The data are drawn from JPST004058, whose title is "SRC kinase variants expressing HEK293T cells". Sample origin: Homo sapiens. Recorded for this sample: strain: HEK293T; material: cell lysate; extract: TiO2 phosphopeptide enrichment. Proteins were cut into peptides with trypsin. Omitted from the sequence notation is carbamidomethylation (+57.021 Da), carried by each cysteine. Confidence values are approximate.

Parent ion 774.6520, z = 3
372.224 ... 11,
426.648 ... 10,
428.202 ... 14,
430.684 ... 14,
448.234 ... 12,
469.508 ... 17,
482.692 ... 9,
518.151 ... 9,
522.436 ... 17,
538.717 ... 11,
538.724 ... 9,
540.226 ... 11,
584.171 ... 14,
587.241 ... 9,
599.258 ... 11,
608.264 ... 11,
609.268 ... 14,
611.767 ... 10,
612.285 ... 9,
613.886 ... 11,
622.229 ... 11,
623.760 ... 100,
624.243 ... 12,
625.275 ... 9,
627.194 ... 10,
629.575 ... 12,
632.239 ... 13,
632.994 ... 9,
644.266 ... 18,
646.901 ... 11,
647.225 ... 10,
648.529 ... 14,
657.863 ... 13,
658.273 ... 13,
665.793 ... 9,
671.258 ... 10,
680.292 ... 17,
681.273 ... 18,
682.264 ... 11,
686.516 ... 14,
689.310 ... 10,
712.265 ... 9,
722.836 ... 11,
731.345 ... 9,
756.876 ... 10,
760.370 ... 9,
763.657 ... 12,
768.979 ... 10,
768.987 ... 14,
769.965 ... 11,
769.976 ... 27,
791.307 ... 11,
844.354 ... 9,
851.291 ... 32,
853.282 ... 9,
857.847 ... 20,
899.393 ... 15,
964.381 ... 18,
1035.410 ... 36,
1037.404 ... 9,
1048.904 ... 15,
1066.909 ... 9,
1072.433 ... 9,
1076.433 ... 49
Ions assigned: 448.234 = y3 +ICR, 608.264 = y4 +C, 851.291 = y5 +Y[Phospho], 964.381 = y6 +L, 482.692 = y6^2+, 1035.410 = y7 +A, 623.760 = y9^2+ +PN, 681.273 = y10^2+ +D, 791.307 = y12^2+ +GY, 1048.904 = y16^2+, 612.285 = b5, 1076.433 = b9, 538.724 = b9^2+, 587.241 = b10^2+ +P, 644.266 = b11^2+ +N, 857.847 = b14^2+ +ALY[Phospho], 768.979 = prec-17^3+
Best match: PKPECEGYDPNALY[Phospho]CICR
Conf.: confident
Other candidates: -
Mods: phosphorylation on Y14 | Theoretical neutral mass: 2320.9316 Da | Error: +1.1 ppm | Source protein: Death-inducer obliterator 1 (DIDO1, Q9BTC0) | Location: 257-274 | Species: Homo sapiens | Measured neutral mass: 2320.934 Da | Order taken from the database: P1-K2, P3-C5, G7-Y8, I16-R18